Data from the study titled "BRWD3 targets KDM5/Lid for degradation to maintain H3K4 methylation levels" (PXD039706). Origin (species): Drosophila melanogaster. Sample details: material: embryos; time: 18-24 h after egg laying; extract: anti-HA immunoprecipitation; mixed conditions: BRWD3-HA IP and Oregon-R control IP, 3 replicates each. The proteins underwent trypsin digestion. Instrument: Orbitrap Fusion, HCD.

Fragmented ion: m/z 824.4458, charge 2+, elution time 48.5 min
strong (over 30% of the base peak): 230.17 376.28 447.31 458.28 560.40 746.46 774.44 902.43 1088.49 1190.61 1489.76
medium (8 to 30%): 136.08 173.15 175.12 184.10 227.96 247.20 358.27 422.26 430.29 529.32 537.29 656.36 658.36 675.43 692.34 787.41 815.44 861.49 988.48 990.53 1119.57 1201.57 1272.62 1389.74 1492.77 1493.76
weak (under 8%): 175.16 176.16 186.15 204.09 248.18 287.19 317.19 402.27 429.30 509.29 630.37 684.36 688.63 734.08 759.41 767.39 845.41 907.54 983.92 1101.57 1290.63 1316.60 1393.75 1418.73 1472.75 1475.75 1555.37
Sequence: [+229.1629]-K[+100.0160]AEEDADLAK[+229.1629] (probable, 90%)
PTMs: a TMT 6/10/11-plex tag on the N-terminus, succinylation on K1 and a TMT 6/10/11-plex tag on K10
Elemental formula: C65[13C]8H120N14[15N]2O26
Theoretical neutral mass: 1646.8769 Da
Precursor mass error: +0.1 ppm
Bond coverage: 9 of 9
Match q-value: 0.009
Order taken from the database: none
Explained peaks: cleaved tag 230.17, y1-18 358.27, y1 376.28, y2-18 429.30, a1 430.29, y2 447.31, b1 458.28, b2 529.32, y3 560.40, a3 630.37, b3 658.36, y4 675.43, y5 746.46, a4 759.41, b4 787.41, precursor-18^2 815.44, y6 861.49, b5 902.43, y7 990.53, b7 1088.49, y8-18 1101.57, y8 1119.57, y9 1190.61, b8 1201.57, b9 1272.62